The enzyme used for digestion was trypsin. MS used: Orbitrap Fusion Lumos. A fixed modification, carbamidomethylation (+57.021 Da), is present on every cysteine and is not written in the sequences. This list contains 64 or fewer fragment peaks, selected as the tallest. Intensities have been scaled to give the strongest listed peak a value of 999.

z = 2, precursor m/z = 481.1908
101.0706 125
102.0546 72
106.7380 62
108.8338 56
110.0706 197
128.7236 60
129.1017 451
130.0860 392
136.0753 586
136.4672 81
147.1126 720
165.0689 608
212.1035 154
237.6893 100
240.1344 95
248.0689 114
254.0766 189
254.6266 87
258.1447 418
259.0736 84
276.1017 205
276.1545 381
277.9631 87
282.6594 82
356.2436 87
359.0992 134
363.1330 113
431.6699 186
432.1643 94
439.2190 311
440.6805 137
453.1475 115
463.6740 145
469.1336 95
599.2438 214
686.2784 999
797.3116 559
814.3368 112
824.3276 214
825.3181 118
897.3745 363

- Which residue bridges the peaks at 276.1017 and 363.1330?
  The distance between the peaks is 87.0313, which fits the residue mass of serine (S), 87.0320.

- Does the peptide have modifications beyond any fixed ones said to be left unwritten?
  Yes. Mods: oxidation on M1.

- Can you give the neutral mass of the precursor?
  960.367 Da, where the mass equals 2 times (m/z − 1.00728).

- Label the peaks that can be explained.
  686.28 y5 | 147.11 y1 | 136.08 Imm-Y | 797.31 y6-NH3 | 129.10 y1-H2O | 258.14 y2-H2O | 130.09 y1-NH3 | 276.15 y2 | 439.22 y3 | 599.24 y4 | 276.10 b2 | 212.10 b2-CH4SO | 101.07 Imm-Q | 248.07 int. SC | 363.13 b3 | 814.34 y6 | 259.07 b2-NH3 | 102.05 Imm-E

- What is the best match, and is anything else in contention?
  M[Oxidation]QSCYEK, high

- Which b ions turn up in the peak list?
  b2 and b3.